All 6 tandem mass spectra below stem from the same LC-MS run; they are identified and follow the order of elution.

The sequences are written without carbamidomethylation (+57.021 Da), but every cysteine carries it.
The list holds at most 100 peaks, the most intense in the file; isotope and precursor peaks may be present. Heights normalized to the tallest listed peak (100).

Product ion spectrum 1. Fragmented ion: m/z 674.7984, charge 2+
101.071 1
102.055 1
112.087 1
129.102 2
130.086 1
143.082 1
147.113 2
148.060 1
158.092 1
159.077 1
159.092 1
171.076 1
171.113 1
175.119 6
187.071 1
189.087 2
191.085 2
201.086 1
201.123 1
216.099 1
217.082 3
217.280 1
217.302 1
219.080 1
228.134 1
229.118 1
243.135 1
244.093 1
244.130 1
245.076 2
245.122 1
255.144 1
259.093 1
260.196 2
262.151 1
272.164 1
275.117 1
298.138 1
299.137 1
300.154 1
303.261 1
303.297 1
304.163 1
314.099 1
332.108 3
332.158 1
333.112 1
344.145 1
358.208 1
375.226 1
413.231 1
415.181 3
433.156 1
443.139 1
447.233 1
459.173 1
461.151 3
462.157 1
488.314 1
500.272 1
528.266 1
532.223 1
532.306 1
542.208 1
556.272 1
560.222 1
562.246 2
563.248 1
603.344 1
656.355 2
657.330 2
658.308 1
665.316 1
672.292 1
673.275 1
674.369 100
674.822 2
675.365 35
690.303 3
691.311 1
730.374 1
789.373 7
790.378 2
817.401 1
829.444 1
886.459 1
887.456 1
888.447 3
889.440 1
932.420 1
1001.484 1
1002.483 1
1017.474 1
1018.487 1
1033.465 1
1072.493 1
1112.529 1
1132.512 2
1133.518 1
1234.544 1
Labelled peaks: 148.06 (y1 +E); 562.25 (y4 +REE); 690.30 (y5 +Q); 789.37 (y6 +V); 888.45 (y7 +V); 1017.47 (y8 +E); 1132.51 (y9 +D); 217.08 (b2 +TD); 332.11 (b3 +D); 461.15 (b4 +E); 560.22 (b5 +V); 1072.49 (b9); 259.09 (y2-H2O); 672.29 (y5-H2O); 314.10 (b3-H2O); 443.14 (b4-H2O); 542.21 (b5-H2O); 189.09 (a2); 433.16 (a4); 532.22 (a5); 344.15 (int(DEV)); 459.17 (int(DDEV)); 101.07 (imm(Q)); 102.06 (imm(E)); 112.09 (imm(R-NH3)); 333.11 (b3 isotope); 462.16 (b4 isotope); 563.25 (y4 isotope); 691.31 (y5 isotope); 790.38 (y6 isotope); 1133.52 (y9 isotope)
Candidate: TDDEVVQREEE 99%
Mass error: +2.4 ppm
Matched intensity: 19%
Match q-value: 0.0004
Precursor neutral mass: 1347.582 Da
Cleavage: one end was not made by the enzyme

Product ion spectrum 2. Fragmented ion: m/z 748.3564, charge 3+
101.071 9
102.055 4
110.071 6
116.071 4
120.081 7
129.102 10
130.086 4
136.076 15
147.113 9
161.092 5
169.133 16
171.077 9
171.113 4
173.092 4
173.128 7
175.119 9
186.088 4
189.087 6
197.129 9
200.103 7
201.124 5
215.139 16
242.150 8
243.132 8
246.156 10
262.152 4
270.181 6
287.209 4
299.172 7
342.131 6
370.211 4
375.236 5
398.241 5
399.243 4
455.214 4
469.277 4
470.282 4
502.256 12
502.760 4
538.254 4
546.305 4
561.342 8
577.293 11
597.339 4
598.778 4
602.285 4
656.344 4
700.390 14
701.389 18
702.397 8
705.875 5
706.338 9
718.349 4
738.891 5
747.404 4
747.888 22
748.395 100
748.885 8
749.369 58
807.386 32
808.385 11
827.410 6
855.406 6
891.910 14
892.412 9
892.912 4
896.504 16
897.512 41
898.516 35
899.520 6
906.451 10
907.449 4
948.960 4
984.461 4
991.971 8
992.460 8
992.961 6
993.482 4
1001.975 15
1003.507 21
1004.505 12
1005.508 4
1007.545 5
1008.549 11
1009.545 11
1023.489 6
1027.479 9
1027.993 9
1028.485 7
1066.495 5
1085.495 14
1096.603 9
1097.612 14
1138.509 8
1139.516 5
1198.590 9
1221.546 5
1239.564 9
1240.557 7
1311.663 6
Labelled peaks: 175.12 (y1 +R); 262.15 (y2 +S); 375.24 (y3 +L); 577.29 (y5 +SD); 706.34 (y6 +E); 807.39 (y7 +T); 906.45 (y8 +V); 1003.51 (y9 +P); 502.26 (y9++); 561.34 (b5); 1023.49 (b9); 1138.51 (b10 +D); 1239.56 (b11 +T); 718.35 (b13++ +PV); 1221.55 (b11-H2O); 102.06 (imm(E)); 136.08 (imm(Y)); 502.76 (y9++ isotope); 808.39 (y7 isotope); 907.45 (y8 isotope); 1004.51 (y9 isotope); 1005.51 (y9 2nd isotope); 1139.52 (b10 isotope); 1240.56 (b11 isotope)
Candidate: KGIYVMESDDTPVTESDLSR at M+1 99%
Matched intensity: 22%
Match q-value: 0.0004
Precursor neutral mass: 2242.047 Da (M+1 peak)

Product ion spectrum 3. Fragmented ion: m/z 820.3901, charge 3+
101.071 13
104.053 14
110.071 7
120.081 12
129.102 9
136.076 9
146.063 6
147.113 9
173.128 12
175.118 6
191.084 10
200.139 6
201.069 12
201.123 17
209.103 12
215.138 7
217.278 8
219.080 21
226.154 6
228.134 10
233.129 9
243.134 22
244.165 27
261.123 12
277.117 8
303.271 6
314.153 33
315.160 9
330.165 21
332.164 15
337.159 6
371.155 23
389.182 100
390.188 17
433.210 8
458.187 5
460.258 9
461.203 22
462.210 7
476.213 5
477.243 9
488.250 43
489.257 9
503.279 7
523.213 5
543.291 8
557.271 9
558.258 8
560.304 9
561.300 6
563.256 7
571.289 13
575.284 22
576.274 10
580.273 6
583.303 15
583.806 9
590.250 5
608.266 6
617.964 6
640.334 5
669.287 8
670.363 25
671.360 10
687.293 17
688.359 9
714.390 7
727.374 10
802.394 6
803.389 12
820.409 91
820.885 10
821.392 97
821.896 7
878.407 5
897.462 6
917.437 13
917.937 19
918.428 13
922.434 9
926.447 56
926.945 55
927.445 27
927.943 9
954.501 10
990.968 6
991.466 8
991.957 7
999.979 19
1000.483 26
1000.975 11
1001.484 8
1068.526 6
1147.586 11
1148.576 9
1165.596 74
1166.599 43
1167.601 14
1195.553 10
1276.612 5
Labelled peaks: 147.11 (y1 +K); 244.17 (y2 +P); 503.28 (y5 +TGT); 640.33 (y6 +H); 727.37 (y7 +S); 897.46 (y9 +GL); 954.50 (y10 +G); 1068.53 (y11 +N); 1165.60 (y12 +P); 583.30 (y12++); 926.45 (y19++); 999.98 (y20++ +F); 219.08 (b2 +MS); 332.16 (b3 +L); 461.20 (b4 +E); 608.27 (b5 +F); 129.10 (y1-H2O); 226.15 (y2-H2O); 1147.59 (y12-H2O); 1276.61 (y13-NH3); 917.44 (y19-H2O++); 917.94 (y19-NH3++); 990.97 (y20-H2O++); 991.47 (y20-NH3++); 201.07 (b2-H2O); 314.15 (b3-H2O); 191.08 (a2); 433.21 (a4); 228.13 (int(GGL)); 330.17 (int(SLE)); 371.16 (int(PTGD)); 458.19 (int(PTGDS)); 101.07 (imm(Q)); 104.05 (imm(M)); 110.07 (imm(H)); 120.08 (imm(F)); 462.21 (b4 isotope); 583.81 (y12++ isotope); 926.95 (y19++ isotope); 927.45 (y19++ 2nd isotope); 927.94 (y19++ 3rd isotope); 1000.48 (y20++ isotope); 1166.60 (y12 isotope); 1167.60 (y12 2nd isotope)
Candidate: MSLEFPTGDSTQPNGGLSHTGTPK 99%
Mass error: +2.0 ppm
Matched intensity: 47%
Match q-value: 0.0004
Precursor neutral mass: 2458.148 Da

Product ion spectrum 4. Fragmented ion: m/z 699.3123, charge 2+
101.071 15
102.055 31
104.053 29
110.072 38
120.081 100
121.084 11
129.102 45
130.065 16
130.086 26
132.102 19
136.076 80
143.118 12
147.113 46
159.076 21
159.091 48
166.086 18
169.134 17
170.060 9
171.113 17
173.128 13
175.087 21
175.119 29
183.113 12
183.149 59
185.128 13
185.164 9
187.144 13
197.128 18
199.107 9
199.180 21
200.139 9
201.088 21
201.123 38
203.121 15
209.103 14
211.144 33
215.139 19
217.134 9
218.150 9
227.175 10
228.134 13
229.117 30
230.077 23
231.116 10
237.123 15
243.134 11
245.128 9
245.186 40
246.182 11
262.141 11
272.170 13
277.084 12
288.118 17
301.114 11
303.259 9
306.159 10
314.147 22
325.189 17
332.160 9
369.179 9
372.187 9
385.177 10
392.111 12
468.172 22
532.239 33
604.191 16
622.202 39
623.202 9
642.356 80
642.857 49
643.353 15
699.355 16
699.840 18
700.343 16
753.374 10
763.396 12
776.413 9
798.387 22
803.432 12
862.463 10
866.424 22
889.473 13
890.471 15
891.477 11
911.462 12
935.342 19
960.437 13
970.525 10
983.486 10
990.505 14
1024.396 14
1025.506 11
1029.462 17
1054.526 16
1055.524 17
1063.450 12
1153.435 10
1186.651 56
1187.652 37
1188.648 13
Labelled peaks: 132.10 (y1 +L); 245.19 (y2 +L); 776.41 (y7); 277.08 (b2 +M[Oxidation]E); 392.11 (b3 +D); 622.20 (b5 +TE); 1024.40 (b9); 1153.44 (b10 +E); 227.18 (y2-H2O); 604.19 (b5-H2O); 935.34 (b8-H2O); 102.06 (imm(E)); 104.05 (imm(M)); 120.08 (imm(F)); 121.08 (imm(F) isotope); 623.20 (b5 isotope)
Candidate: M[Oxidation]EDTEPFSAELL 85%
Mass error: +2.3 ppm
Matched intensity: 18%
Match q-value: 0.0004
Precursor neutral mass: 1396.610 Da
Cleavage: one end was not made by the enzyme

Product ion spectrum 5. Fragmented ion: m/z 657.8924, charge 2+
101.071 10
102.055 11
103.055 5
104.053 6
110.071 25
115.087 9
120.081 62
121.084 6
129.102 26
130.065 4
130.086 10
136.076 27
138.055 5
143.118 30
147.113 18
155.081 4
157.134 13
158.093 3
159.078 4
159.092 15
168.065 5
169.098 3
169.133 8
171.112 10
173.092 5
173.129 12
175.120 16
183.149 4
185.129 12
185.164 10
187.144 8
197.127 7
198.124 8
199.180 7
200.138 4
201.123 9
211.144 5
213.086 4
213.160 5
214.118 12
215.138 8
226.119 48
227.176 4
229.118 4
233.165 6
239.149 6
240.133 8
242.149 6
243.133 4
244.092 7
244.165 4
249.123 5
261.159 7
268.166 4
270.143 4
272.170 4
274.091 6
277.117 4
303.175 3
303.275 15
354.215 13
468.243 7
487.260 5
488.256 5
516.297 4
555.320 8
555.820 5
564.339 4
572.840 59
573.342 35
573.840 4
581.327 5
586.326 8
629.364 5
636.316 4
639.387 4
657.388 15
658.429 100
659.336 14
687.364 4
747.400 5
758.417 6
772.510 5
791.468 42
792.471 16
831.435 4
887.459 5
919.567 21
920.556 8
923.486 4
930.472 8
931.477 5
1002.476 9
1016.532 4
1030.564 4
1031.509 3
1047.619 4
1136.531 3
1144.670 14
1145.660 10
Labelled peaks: 147.11 (y1 +K); 468.24 (y4 +TGY); 581.33 (y5 +I); 791.47 (y7 +PI); 919.57 (y8 +K); 1047.62 (y9 +Q); 1144.67 (y10 +P); 572.84 (y10++); 171.11 (b2 +GI); 268.17 (b3 +P); 129.10 (y1-H2O); 130.09 (y1-NH3); 143.12 (a2); 354.22 (int(PQK)); 101.07 (imm(Q)); 136.08 (imm(Y)); 573.34 (y10++ isotope); 573.84 (y10++ 2nd isotope); 792.47 (y7 isotope)
Candidate: GIPQKPIITGYK 99%
Mass error: -0.4 ppm
Matched intensity: 32%
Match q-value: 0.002
Precursor neutral mass: 1313.770 Da
Cleavage: one end was not made by the enzyme

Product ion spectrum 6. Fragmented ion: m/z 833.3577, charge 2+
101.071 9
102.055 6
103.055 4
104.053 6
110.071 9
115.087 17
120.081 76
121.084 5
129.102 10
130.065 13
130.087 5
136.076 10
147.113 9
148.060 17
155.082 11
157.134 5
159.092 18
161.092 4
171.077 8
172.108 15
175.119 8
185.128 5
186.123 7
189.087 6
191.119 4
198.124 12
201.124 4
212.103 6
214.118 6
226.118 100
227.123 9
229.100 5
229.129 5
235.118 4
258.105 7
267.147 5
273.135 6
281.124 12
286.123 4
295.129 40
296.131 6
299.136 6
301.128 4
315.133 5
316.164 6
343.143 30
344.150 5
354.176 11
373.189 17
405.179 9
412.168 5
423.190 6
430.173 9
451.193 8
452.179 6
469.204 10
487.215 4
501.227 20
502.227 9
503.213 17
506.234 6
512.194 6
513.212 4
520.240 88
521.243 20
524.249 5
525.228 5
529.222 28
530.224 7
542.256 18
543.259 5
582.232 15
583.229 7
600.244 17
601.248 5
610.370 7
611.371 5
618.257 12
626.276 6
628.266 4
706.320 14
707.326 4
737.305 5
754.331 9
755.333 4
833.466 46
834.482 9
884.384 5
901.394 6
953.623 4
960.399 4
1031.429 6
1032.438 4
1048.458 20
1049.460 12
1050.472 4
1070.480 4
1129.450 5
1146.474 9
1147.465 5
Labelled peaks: 148.06 (y1 +E); 295.13 (y2 +F); 423.19 (y3 +Q); 520.24 (y4 +P); 706.32 (y5 +W); 1048.46 (y8 +PMN); 189.09 (b2 +ST); 487.22 (b6); 618.26 (b7 +M); 960.40 (b10 +PMN); 1146.47 (b11 +W); 405.18 (y3-H2O); 502.23 (y4-H2O); 503.21 (y4-NH3); 1031.43 (y8-NH3); 171.08 (b2-H2O); 258.11 (b3-H2O); 315.13 (b4-H2O); 469.20 (b6-H2O); 600.24 (b7-H2O); 1129.45 (b11-NH3); 161.09 (a2); 212.10 (int(GPG)); 286.12 (int(PGM)); 299.14 (int(SGPG)); 343.14 (int(PMN)); 373.19 (int(PQF)); 529.22 (int(PMNW)); 626.28 (int(PMNWP)); 754.33 (int(PMNWPQ)); 101.07 (imm(Q)); 102.06 (imm(E)); 104.05 (imm(M)); 120.08 (imm(F)); 159.09 (imm(W)); 121.08 (imm(F) isotope); 296.13 (y2 isotope); 344.15 (int(PMN) isotope); 521.24 (y4 isotope); 530.22 (int(PMNW) isotope); 601.25 (b7-H2O isotope); 707.33 (y5 isotope); 755.33 (int(PMNWPQ) isotope); 1032.44 (y8-NH3 isotope); 1049.46 (y8 isotope); 1050.47 (y8 2nd isotope)
Candidate: STSGPGMPMNWPQFE 99%
Mass error: +2.7 ppm
Matched intensity: 53%
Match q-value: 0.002
Precursor neutral mass: 1664.701 Da
Cleavage: one end was not made by the enzyme

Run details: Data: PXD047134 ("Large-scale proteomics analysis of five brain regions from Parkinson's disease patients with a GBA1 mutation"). Sample from Homo sapiens. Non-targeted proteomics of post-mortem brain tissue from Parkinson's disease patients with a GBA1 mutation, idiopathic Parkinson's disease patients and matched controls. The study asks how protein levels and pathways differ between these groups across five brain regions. Recorded for this sample: material: brain tissue; clinical group: idiopathic Parkinson's disease. The proteins had been digested by trypsin. The measurements used Q Exactive HF as the mass spectrometer and HCD for fragmentation.